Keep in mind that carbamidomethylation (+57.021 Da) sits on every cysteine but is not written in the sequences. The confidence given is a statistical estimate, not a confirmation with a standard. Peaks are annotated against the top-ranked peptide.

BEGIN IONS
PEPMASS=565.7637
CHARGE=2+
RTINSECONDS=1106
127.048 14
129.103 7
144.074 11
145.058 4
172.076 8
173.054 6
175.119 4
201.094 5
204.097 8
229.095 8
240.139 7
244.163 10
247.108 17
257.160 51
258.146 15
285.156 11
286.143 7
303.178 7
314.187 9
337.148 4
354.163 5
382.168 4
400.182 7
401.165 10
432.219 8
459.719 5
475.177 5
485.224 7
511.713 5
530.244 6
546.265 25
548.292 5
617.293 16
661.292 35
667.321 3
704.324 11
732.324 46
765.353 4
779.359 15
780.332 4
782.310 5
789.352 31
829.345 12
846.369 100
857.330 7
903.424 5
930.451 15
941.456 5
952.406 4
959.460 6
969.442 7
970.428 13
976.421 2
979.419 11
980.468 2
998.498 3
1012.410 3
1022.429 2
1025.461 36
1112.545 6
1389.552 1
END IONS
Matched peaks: y1 at 175.119 | y4 at 432.219 | y6 at 546.265 | y7 at 617.293 | y8 at 732.324 | y9 at 789.352 | b3 at 229.095 | b5-NH3 at 382.168
Call: GGNIGDAGGAADR (confident)
Mods: none; Calculated mass: 1129.5112 Da; Share of listed intensity explained: 20%; Backbone bonds with an ion: 7 of 12; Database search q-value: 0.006; Neutral mass: 1129.513 Da; Order not fixed by the main ion series: G1-N3, A10-D12

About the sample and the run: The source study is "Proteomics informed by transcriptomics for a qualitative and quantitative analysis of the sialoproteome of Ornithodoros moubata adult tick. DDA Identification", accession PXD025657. The sample material stems from Ornithodoros moubata. The sample: material: saliva; time: adult. The peptides result from digestion with trypsin. Measured on TripleTOF 6600.